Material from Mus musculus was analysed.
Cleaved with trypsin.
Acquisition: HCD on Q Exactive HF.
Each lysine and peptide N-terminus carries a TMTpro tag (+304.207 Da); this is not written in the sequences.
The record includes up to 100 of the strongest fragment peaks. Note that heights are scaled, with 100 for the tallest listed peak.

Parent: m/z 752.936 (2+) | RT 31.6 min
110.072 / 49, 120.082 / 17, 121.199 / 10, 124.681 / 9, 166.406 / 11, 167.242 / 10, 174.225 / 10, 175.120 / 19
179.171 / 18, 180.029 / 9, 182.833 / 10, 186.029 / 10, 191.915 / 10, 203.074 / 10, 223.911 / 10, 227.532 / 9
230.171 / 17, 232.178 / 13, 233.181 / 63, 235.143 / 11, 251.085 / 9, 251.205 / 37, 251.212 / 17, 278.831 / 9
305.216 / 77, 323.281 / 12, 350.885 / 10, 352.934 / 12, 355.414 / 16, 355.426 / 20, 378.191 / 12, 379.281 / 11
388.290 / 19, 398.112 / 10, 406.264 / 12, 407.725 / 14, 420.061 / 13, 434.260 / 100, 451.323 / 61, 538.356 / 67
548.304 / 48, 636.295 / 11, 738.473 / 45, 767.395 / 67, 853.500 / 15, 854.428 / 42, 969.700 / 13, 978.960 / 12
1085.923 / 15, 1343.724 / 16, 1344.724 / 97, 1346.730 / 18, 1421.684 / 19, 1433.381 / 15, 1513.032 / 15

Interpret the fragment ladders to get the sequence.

Converting the precursor at m/z 752.936 (2+) to neutral mass gives 1503.857 Da.

y ladder from the C-terminus, baseline water + proton = 19.018:
y1 451.323: +432.305 = K(+304.21)
y2 538.356: +87.033 = S
y4 738.473: +200.117 = a gap (could be L/I + S, or T + V, in either order)
y5 853.500: +115.027 = D
Last y ion to MH+: 651.36 = a gap that this step does not resolve

b series from the N-terminal end, starting value H+ (1.007):
b1 434.260: +433.253 = E with the terminal +304.21
b? 767.395: +333.135 = a gap (could be F + W, in either order)
b? 854.428: +87.033 = S
Between the last b ion and the whole peptide (MH+ - H2O): 632.43 = a gap that this step does not resolve

b 434.260 plus y 853.500 differs from the neutral mass plus two protons by 218.11 = a gap (could be A + F, in either order)
b 854.428 plus y 538.356 differs from the neutral mass plus two protons by 113.09 = L/I

Sequence with mass gaps: E(218.11 Da)DSLSK. L stands for leucine or isoleucine, which have the same mass.

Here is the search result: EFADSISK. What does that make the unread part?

The gap of 218.11 is FA, calculated 218.106.
Calculated mass 1503.843 Da; observed 1503.857 Da.

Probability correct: 99%
Identified fragments:
mz,ion
120.08,immonium F
305.22,cleaved tag
406.26,a1
434.26,b1
451.32,y1
538.36,y2
738.47,y4
767.40,b4
853.50,y5
854.43,b5